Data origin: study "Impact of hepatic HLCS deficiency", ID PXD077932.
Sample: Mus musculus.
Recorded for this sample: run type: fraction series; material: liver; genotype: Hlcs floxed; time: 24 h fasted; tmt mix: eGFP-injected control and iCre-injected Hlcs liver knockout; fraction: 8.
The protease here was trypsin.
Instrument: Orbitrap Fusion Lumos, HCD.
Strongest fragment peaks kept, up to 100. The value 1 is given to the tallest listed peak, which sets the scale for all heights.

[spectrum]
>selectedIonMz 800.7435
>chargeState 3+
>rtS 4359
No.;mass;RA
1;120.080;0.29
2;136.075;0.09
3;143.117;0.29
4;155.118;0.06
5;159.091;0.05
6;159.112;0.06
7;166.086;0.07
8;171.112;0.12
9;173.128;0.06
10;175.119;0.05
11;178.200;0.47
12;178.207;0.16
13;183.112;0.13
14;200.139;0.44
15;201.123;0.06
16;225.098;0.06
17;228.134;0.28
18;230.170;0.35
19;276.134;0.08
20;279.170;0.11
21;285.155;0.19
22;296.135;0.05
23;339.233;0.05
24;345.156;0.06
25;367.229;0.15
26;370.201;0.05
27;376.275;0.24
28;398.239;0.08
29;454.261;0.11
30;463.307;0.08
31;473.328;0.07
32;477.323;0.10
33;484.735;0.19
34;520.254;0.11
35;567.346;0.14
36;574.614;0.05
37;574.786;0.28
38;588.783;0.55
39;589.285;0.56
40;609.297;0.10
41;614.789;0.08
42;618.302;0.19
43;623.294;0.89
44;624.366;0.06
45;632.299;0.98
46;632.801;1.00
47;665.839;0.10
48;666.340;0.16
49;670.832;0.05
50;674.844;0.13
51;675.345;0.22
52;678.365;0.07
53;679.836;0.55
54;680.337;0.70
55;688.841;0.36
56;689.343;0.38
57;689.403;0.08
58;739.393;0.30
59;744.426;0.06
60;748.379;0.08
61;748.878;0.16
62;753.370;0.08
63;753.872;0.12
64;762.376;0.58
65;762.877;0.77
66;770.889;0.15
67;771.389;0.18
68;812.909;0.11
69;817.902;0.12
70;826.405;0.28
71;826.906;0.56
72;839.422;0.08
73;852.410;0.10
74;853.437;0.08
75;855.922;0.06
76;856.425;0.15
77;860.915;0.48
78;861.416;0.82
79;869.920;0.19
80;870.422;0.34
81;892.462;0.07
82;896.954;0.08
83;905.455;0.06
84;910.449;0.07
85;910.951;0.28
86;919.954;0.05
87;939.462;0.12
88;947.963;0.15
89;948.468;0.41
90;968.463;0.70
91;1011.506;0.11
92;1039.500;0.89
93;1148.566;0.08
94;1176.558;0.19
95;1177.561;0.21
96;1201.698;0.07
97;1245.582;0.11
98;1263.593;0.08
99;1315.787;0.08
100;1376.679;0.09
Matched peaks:
| m/z | ion |
|---|---|
| 166.086 | y1 |
| 279.170 | y2 |
| 367.229 | b1 |
| 454.261 | b2 |
| 567.346 | b3 |
| 624.366 | b4 |
| 739.393 | b5 |
| 370.201 | b5++ |
| 853.437 | b6 |
| 968.463 | b7 |
| 484.735 | b7++ |
| 1039.500 | b8 |
| 520.254 | b8++ |
| 1176.558 | b9 |
| 588.783 | b9++ |
| 1263.593 | b10 |
| 632.299 | b10++ |
| 1376.679 | b11 |
| 688.841 | b11++ |
| 762.376 | b12++ |
| 826.405 | b13++ |
| 869.920 | b14++ |
| 947.963 | b16++ |
| 1245.582 | b10-H2O |
| 623.294 | b10-H2O++ |
| 679.836 | b11-H2O++ |
| 753.370 | b12-H2O++ |
| 860.915 | b14-H2O++ |
| 910.449 | b15-H2O++ |
| 339.233 | a1 |
| 1011.506 | a8 |
| 1148.566 | a9 |
| 143.117 | internal LG-CO |
| 171.112 | internal LG |
| 173.128 | internal SL-CO |
| 183.112 | internal SL-H2O |
| 200.139 | internal IN-CO |
| 201.123 | internal SL |
| 225.098 | internal HS |
| 228.134 | internal IN |
| 276.134 | internal FQ |
| 285.155 | internal GIN |
| 296.135 | internal AHS |
| 398.239 | internal GINI |
| 120.080 | imm. F |
| 230.170 | tag ion |
| 589.285 | b9++ M+1 |
| 632.801 | b10++ M+1 |
| 680.337 | b11-H2O++ M+1 |
| 689.343 | b11++ M+1 |
| 753.872 | b12-H2O++ M+1 |
| 762.877 | b12++ M+1 |
| 826.906 | b13++ M+1 |
| 861.416 | b14-H2O++ M+1 |
| 870.422 | b14++ M+1 |
| 1177.561 | b9 M+1 |
Sequence: (tmt)-HSLGDNDAHSIFQSVGINIF
Estimated probability: 0.99
Also possible: none close
PTMs: a TMT 6/10/11-plex tag on the N-terminus
Theoretical neutral mass: 2399.2073 Da
Error: +0.6 ppm
Explained intensity: 75%
Backbone bonds with an ion: 17 of 19
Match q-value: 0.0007
From protein: Pregnancy zone protein (Pzp, Q61838)
Residues: 659-678
Termini: one end was not made by the enzyme
Residues whose order the peaks leave open: V15-G16, I17-N18